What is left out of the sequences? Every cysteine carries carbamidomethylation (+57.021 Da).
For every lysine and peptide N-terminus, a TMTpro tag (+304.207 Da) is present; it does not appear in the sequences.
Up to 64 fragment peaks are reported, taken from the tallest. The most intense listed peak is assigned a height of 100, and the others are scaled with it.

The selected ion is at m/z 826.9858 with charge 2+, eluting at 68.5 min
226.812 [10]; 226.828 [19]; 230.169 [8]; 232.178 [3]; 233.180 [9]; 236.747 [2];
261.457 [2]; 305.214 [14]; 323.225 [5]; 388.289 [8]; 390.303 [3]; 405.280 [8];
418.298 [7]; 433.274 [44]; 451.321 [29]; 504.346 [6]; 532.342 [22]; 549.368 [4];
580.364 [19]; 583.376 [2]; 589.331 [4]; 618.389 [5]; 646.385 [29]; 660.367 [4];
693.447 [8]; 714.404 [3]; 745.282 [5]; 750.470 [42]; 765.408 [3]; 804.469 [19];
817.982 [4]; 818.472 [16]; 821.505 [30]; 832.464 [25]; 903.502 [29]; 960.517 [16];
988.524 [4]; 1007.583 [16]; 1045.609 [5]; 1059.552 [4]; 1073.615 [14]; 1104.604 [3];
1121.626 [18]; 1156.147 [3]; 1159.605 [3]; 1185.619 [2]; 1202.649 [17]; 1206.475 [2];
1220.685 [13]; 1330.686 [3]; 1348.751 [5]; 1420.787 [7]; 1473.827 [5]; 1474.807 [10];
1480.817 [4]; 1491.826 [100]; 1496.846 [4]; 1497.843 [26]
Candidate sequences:
- QVNWAGLEK [99%]
PTMs: only the fixed ones
Chemical formula: C63[13C]14H123N15[15N]4O20
Precursor mass error: +1.7 ppm
Explained intensity: 62%
Cleavages seen: 8 of 8
Species: Bdellovibrio bacteriovorus
Observed mass: 1651.957 Da
Stretches of unproven order: none
Identified fragments:
305.214	cleaved tag
405.280	a1
433.274	b1
451.321	y1
504.346	a2
532.342	b2
580.364	y2
618.389	a3
646.385	b3
693.447	y3
750.470	y4
804.469	a4
817.982	p-H2O++
818.472	p-NH3++
821.505	y5
832.464	b4
903.502	b5
960.517	b6
1007.583	y6
1045.609	a7
1073.615	b7
1104.604	y7-NH3
1121.626	y7
1185.619	b8-NH3
1202.649	b8
1220.685	y8

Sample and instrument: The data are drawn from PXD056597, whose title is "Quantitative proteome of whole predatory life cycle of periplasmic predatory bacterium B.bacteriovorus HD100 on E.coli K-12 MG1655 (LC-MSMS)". Organism(s): Bdellovibrio bacteriovorus HD100. Experimental condition: strain: HD100 and K-12 MG1655; material: cell pellet; genotype: wild type; medium: Ca/HEPES buffer. Proteolysis was carried out with trypsin. Acquired on Orbitrap Fusion Lumos.